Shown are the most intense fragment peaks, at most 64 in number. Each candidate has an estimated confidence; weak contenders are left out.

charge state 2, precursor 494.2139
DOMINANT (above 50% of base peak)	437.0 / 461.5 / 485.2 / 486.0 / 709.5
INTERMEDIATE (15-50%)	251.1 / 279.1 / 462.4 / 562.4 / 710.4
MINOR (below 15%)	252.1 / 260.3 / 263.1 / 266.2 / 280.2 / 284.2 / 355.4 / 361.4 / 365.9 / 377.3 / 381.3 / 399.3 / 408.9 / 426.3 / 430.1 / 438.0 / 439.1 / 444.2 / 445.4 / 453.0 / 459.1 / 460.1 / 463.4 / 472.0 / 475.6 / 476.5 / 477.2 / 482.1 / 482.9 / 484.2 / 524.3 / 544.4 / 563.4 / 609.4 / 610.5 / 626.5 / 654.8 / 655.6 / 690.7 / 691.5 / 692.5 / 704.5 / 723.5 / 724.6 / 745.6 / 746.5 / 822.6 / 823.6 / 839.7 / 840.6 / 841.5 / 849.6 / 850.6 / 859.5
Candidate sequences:
#1 DYFYDHK [0.99]
Modified residues: none
Elemental formula: C47H58N10O14
Calculated mass: 986.4134 Da
Share of listed intensity explained: 57%
Cleavages seen: 6 of 6
Source protein: Uncharacterized protein (SELMODRAFT_156847, D8SN26)
Peak annotations: y2 = 284.2 | y3 = 399.3 | y4 = 562.4 | y5 = 709.5 | y5(2+) = 355.4 | y6(2+) = 437.0 | b2 = 279.1 | b3 = 426.3 | b5 = 704.5 | b6 = 841.5 | y2-H2O = 266.2 | y3-H2O = 381.3 | y4-H2O = 544.4 | y5-H2O = 691.5 | a2 = 251.1 | prec-H2O(2+) = 485.2 | y4+i = 563.4 | y5+i = 710.4

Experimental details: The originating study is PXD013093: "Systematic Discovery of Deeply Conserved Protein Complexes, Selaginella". Organism: Selaginella moellendorffii. Proteins were digested with trypsin. The experiment used Orbitrap Fusion Lumos as its mass spectrometer. Fragment masses are of low resolution, good to about 0.5 m/z.